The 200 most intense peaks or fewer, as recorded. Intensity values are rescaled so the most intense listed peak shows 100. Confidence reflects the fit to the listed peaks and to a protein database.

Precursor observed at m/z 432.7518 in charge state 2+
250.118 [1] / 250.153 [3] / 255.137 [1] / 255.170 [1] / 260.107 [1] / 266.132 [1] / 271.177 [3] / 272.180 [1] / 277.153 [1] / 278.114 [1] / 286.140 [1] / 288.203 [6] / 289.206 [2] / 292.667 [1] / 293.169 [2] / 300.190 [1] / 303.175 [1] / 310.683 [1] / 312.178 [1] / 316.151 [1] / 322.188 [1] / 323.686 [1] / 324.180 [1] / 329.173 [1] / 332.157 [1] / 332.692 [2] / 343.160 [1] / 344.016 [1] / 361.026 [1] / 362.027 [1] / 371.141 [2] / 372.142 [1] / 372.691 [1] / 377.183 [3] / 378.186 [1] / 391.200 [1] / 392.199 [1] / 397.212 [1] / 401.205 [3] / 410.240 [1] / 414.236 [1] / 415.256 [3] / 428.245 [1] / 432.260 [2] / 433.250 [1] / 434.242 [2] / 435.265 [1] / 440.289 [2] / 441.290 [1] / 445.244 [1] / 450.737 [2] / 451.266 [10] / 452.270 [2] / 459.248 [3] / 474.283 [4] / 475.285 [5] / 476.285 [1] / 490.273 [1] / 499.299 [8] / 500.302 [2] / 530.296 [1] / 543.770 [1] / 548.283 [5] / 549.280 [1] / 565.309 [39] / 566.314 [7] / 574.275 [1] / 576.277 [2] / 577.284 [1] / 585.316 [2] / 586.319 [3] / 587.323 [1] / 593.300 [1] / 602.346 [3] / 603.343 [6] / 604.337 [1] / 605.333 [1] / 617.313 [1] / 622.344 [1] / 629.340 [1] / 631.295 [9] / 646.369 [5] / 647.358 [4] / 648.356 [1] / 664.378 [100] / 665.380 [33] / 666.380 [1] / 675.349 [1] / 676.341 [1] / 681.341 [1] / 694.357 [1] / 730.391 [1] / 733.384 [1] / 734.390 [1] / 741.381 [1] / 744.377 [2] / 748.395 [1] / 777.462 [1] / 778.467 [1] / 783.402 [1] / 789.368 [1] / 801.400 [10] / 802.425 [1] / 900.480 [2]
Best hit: SIVNYLR
Assignment confidence: 99%
Monoisotopic mass: 863.4865 Da
Mass error: +2.9 ppm
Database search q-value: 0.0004
Protein match: Non-ribosomal peptide synthetase (MXAN_4296, Q1D4F2)
Residues: 698-704
Precursor neutral mass: 863.489 Da
Peak labels: 250.12 (internal NY-CO) | 271.18 (y_2-NH3) | 272.18 (y_2-NH3 M+1) | 277.15 (internal YL) | 278.11 (internal NY) | 288.20 (y_2) | 289.21 (y_2 M+1) | 300.19 (b_3) | 324.18 (y_5-NH3²⁺) | 332.69 (y_5²⁺) | 377.18 (internal VNY) | 378.19 (internal VNY M+1) | 391.20 (internal NYL) | 397.21 (b_4-NH3) | 414.24 (b_4) | 451.27 (y_3) | 452.27 (y_3 M+1) | 548.28 (y_4-NH3) | 565.31 (y_4) | 566.31 (y_4 M+1) | 664.38 (y_5) | 665.38 (y_5 M+1) | 666.38 (y_5 M+2) | 777.46 (y_6) | 778.47 (y_6 M+1)
Likely interfering peptide: LVGEVGLGDFHR/3 at m/z 433.57, with 312.18 (y_2) | 459.25 (y_3) | 574.28 (y_4) | 631.30 (y_5) | 744.38 (y_6) | 801.40 (y_7)

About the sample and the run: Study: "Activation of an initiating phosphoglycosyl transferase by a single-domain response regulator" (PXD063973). The sample analysed here came from Myxococcus xanthus DK 1622. Sample conditions: strain: DK1622 background; material: cells. Protein cleavage by trypsin. Instrument = Orbitrap Exploris 480; fragmentation = HCD.